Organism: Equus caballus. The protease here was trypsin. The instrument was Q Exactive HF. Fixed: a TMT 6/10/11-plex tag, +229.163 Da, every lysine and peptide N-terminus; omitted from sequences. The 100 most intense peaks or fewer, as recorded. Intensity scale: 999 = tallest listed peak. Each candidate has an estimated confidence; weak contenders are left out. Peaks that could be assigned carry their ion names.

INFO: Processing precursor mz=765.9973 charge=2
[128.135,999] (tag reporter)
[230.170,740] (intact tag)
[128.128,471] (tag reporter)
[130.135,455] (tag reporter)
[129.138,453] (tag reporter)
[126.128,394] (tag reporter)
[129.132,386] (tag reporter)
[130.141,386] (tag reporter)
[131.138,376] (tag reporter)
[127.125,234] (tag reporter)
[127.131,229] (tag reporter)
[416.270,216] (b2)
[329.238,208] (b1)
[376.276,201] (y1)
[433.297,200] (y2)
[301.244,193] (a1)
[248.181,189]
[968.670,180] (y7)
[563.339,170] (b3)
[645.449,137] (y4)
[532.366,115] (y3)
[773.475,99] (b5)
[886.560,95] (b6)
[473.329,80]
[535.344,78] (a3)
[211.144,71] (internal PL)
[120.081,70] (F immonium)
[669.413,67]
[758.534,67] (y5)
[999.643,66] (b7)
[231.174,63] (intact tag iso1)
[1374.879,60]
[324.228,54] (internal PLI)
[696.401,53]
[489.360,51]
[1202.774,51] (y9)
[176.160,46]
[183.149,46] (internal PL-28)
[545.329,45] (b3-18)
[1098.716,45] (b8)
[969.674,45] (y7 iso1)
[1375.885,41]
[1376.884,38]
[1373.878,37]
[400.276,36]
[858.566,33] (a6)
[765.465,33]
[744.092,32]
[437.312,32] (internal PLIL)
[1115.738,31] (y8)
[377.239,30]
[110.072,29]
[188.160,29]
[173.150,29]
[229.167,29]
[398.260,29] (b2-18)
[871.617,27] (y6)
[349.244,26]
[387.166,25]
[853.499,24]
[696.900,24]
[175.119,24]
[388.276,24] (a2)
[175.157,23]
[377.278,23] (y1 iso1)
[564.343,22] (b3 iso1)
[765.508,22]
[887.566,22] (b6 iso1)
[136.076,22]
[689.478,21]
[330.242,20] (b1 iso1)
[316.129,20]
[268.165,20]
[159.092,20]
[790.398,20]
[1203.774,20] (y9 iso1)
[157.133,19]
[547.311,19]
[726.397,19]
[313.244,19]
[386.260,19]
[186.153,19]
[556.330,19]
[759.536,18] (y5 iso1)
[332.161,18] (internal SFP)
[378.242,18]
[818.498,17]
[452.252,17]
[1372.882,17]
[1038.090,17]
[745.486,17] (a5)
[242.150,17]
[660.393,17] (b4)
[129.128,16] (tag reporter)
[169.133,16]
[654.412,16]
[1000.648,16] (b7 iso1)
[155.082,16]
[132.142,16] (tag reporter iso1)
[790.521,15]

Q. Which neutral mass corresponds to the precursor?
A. First m/z − 1.00728, then × 2: 1529.980 Da.

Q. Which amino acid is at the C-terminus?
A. Lysine, written K.

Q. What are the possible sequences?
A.
  VSFPLILVGK 99%

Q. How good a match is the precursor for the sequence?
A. Taking 766.0048 as the calculated m/z, the error equals -9.8 ppm.